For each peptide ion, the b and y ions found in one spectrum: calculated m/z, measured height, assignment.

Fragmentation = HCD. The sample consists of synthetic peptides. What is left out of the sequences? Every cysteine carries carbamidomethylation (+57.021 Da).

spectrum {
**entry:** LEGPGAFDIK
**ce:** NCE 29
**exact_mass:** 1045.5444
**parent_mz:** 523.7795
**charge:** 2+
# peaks
147.1128	70 y1
243.1339	400 b2
260.1969	180 y2
300.1554	90 b3
374.2054	140 y7++
375.2238	50 y3
402.7162	130 y8++
522.2922	90 y4
593.3293	50 y5
650.3508	160 y6
747.4036	180 y7
787.3621	20 b8
804.4250	999 y8
933.4677	180 y9
}

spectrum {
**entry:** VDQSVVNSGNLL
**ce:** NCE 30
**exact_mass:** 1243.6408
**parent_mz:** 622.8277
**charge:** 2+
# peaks
132.1019	999 y1
215.1026	431 b2
245.1860	795 y2
343.1612	636 b3
430.1932	636 b4
503.2824	227 y5
529.2617	908 b5
617.3253	284 y6
628.3301	295 b6
716.3937	216 y7
742.3730	204 b7
829.4050	216 b8
1000.4694	329 b10
1113.5535	159 b11
}

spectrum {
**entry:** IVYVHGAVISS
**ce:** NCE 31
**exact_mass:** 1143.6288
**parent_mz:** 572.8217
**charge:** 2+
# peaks
106.0499	197 y1
193.0819	790 y2
213.1598	244 b2
306.1660	58 y3
370.7081	70 b7++
376.2231	81 b3
385.2138	12 y8++
420.2423	70 b8++
475.2915	35 b4
520.3004	35 b10++
612.3504	139 b5
669.3719	93 b6
670.3519	70 y7
740.4090	593 b7
769.4203	12 y8
839.4774	999 b8
932.4836	197 y9
952.5615	372 b9
1031.5520	46 y10
1039.5935	23 b10
}

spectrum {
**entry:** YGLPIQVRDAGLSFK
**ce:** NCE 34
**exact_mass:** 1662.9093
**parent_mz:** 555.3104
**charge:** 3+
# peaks
147.1128	110 y1
221.0921	270 b2
294.1812	110 y2
334.1761	20 b3
381.2133	80 y3
496.7798	20 y9++
551.3188	10 y5
560.8091	110 y10++
617.3511	120 y11++
622.3559	50 y6
665.8775	999 y12++
722.4196	70 y13++
737.3828	10 y7
750.9303	190 y14++
893.4839	10 y8
992.5524	30 y9
1120.6110	60 y10
1233.6949	20 y11
1330.7478	20 y12
}

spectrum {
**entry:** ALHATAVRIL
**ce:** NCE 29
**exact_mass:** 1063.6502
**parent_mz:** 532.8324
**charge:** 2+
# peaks
185.1284	20 b2
322.1874	340 b3
393.2245	110 b4
401.2871	20 y3
410.7430	60 b8++
440.7718	999 y8++
467.2851	40 b9++
494.2722	30 b5
497.3138	60 y9++
500.3555	40 y4
565.3093	10 b6
571.3926	70 y5
672.4403	270 y6
743.4774	370 y7
880.5363	60 y8
}

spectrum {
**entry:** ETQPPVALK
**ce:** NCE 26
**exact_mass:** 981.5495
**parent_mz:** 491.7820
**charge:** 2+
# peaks
147.1128	40 y1
231.0975	30 b2
260.1969	20 y2
264.1812	20 y5++
312.7076	90 y6++
331.2340	80 y3
359.1561	20 b3
430.3024	10 y4
527.3552	130 y5
624.4079	999 y6
752.4665	50 y7
}

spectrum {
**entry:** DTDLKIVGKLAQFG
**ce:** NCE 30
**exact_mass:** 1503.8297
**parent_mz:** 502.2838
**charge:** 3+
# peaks
217.0819	480 b2
223.1077	999 y2
332.1089	490 b3
332.1949	40 y6++
410.2398	50 y8++
445.1929	340 b4
530.8293	90 y10++
542.3240	200 b10++
573.2878	200 b5
577.8426	130 b11++
587.3713	70 y11++
641.8719	190 b12++
644.8848	210 y12++
663.3824	70 y6
686.3719	579 b6
720.4039	380 y7
785.4404	360 b7
819.4723	190 y8
842.4618	120 b8
932.5564	110 y9
970.5568	40 b9
}

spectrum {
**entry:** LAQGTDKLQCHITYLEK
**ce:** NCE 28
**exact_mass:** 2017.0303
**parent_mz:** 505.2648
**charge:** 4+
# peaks
147.1128	175 y1
185.1284	263 b2
276.1554	70 y2
313.1870	35 b3
389.2395	35 y3
452.2504	35 y7++
478.2640	35 b9++
532.2657	53 y8++
550.2836	70 y13+++
552.3028	53 y4
569.2908	579 y14+++
596.2950	35 y9++
611.9770	438 y15+++
624.6489	105 b16+++
626.8088	35 b11++
635.6560	999 y16+++
652.8370	88 y10++
653.3505	263 y5
716.8845	70 y11++
766.4345	105 y6
774.3979	70 y12++
815.4063	35 b14++
824.9218	53 y13++
853.4326	438 y14++
903.4935	35 y7
1063.5240	35 y8
}